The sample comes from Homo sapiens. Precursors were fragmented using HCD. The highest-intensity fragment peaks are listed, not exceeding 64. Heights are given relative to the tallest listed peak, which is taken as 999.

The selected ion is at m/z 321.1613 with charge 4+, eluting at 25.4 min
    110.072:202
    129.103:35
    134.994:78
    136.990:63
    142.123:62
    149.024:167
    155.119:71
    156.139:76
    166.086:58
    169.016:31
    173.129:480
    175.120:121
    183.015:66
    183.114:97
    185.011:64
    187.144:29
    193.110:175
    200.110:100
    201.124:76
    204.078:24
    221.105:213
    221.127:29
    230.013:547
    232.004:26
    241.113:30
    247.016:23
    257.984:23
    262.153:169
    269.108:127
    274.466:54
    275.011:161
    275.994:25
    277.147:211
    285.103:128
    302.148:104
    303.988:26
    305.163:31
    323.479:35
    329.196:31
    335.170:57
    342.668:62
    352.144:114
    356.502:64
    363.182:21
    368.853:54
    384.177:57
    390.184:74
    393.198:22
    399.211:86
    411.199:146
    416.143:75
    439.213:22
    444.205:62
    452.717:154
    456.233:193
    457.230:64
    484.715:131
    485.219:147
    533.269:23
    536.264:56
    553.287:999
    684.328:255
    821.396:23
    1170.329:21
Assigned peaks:
  110.072 imm H
  173.129 internal TV-28
  175.120 y1
  183.114 internal TV-18
  187.144 a2
  200.110 y3(2+)
  201.124 internal TV
  241.113 internal HM-28
  262.153 y2
  269.108 internal HM
  274.466 y7(3+)
  277.147 y5(2+)
  285.103 internal M(ox)H
  305.163 precursor-64(4+)
  323.479 y8(3+)
  342.668 y6(2+)
  356.502 y9(3+)
  390.184 y10(3+)
  399.211 y3
  411.199 y7(2+)
  416.143 internal M(ox)HM
  439.213 y4-17
  452.717 y8-64(2+)
  456.233 y4
  484.715 y8(2+)
  485.219 internal TVM(ox)H
  536.264 y5-17
  553.287 y5
  684.328 y6
  821.396 y7
Leading candidate: LTVM(ox)HMPGHSR (99%)
Modifications: oxidation on M4 | Chemical formula: C53H88N18O15S2 | Mass error: +3.3 ppm | From protein: Acyl-coenzyme A thioesterase MBLAC2 (MBLAC2, Q68D91) | Residues: 162-172 | Precursor neutral mass: 1280.616 Da | Residues the ladder does not order: none